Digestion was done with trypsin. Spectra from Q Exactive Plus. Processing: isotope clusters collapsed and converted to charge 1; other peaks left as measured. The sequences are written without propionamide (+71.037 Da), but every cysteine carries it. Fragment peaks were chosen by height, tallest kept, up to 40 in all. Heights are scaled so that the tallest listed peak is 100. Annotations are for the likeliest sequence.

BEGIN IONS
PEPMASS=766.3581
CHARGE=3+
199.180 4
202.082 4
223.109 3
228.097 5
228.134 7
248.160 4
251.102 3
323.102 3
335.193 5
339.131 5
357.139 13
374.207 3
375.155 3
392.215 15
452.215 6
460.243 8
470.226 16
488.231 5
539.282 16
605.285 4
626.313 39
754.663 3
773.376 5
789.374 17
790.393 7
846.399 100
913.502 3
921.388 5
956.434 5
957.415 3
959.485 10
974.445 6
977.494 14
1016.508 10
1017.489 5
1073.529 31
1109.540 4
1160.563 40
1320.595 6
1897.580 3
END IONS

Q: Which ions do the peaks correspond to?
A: y2+ +TK (248.160); y3+ +S (335.193); y4+ +G (392.215); y5+ +F (539.282); y6+ +S (626.313); y7+ +Y (789.374); y8+ +G (846.399); y9+ +L (959.485); y10+ +G (1016.508); y11+ +G (1073.529); y12+ +S (1160.563); b4+ (375.155); b5+ +I (488.231); b8+ +GDL (773.376); b10+ +NS (974.445); y4-H2O+ (374.207); b4-H2O+ (357.139); b5-H2O+ (470.226); b10-H2O+ (956.434); b10-NH3+ (957.415); a5+ (460.243); internal NS (202.082); internal SY-CO (223.109); internal LN (228.134); internal SY (251.102)

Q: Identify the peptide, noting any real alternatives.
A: N[+0.9840]GTTIGDLNSYSGGLGYSFGSTK (0.95)

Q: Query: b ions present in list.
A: b4, b5, b8 and b10.

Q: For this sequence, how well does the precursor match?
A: The theoretical m/z is 766.3571, which gives an error of +1.3 ppm.